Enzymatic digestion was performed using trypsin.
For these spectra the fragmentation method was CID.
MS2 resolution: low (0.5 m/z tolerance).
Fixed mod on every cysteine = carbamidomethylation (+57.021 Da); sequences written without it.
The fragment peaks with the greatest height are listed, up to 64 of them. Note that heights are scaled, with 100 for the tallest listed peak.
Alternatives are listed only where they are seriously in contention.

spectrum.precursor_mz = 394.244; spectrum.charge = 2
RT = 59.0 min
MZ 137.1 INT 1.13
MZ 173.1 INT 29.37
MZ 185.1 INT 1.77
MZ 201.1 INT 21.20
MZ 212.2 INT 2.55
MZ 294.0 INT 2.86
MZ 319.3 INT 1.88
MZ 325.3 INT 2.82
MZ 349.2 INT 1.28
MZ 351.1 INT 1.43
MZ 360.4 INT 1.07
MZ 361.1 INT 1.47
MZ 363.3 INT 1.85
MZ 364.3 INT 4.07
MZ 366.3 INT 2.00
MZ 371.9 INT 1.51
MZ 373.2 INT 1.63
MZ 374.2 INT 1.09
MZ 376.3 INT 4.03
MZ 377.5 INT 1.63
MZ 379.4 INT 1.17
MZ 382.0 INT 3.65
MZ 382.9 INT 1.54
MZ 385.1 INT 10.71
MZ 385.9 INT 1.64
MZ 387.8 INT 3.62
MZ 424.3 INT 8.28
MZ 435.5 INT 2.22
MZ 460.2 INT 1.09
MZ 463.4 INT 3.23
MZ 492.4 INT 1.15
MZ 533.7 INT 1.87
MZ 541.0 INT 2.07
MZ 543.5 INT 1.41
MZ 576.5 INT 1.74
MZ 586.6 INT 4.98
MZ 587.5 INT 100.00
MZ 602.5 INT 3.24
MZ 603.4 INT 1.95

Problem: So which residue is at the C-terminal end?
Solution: Lysine [K].

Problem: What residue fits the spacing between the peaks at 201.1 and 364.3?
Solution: For a gap of 163.2, the match is tyrosine (Y), with residue mass 163.1.

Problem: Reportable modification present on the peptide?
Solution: Yes, record a heavy SILAC label on K7.

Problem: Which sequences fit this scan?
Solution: SLYVIGK[Label:13C(6)15N(2)]
Confidence in the match: 0.99

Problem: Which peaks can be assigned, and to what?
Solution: 212.2 (y2); 325.3 (y3); 424.3 (y4); 587.5 (y5); 201.1 (b2); 364.3 (b3); 463.4 (b4); 173.1 (a2); 385.1 (precursor-H2O++)

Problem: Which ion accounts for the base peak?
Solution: The ion y5 gives the peak at m/z 587.5; it corresponds to the last 5 residues (YVIGK), charge 1+.

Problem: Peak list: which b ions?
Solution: b2, b3 and b4.